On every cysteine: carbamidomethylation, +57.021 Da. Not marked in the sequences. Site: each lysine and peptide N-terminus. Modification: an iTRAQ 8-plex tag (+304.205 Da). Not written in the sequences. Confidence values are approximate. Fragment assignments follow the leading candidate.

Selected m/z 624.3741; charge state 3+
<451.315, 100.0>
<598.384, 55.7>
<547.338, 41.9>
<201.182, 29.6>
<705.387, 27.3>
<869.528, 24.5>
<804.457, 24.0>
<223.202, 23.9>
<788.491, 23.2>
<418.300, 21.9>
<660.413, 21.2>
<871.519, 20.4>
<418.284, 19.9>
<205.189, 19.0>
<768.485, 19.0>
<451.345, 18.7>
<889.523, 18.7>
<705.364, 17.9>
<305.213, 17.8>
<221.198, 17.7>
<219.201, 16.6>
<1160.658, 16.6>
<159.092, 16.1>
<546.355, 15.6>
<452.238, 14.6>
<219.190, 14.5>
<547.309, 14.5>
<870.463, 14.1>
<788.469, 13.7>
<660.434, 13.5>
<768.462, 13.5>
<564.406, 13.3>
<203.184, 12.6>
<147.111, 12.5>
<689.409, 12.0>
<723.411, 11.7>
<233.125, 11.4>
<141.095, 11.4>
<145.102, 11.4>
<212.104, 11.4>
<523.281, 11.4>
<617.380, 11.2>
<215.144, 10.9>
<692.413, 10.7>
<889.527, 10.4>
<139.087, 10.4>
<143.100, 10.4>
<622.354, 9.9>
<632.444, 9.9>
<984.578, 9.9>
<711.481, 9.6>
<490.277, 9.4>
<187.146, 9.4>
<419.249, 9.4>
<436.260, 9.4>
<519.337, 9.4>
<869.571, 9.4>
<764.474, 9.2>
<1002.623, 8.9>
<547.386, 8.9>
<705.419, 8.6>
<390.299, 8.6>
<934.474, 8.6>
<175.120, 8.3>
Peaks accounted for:
m/z 451.315: y_1 +K
m/z 598.384: y_2 +F
m/z 711.481: y_3 +L
m/z 768.485: y_4 +G
m/z 869.528: y_5 +T
m/z 418.300: b_1 +I
m/z 547.338: b_2 +E
m/z 660.413: b_3 +I
m/z 788.491: b_4 +Q
m/z 889.527: b_5 +T
m/z 1002.623: b_6 +L
m/z 871.519: b_5-H2O
m/z 390.299: a_1
m/z 519.337: a_2
m/z 305.213: intact tag
First choice: IEIQTLTGLFK, probability 90%
Modified residues: only the fixed ones
Chemical formula: C73[13C]14H147N19[15N]2O23
Monoisotopic mass: 1870.1389 Da
Explained intensity: 37%
Source protein: Caspase-6 (CASP6, A0ABI7Y3V9)
Residues: 151-161
Order taken from the database: none

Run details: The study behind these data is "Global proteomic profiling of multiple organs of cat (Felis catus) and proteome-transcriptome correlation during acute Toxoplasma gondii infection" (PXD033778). Derived from Felis catus. Experimental condition: time: 7 days post-infection. The protein sample was treated with trypsin for digestion. Measured on TripleTOF 5600.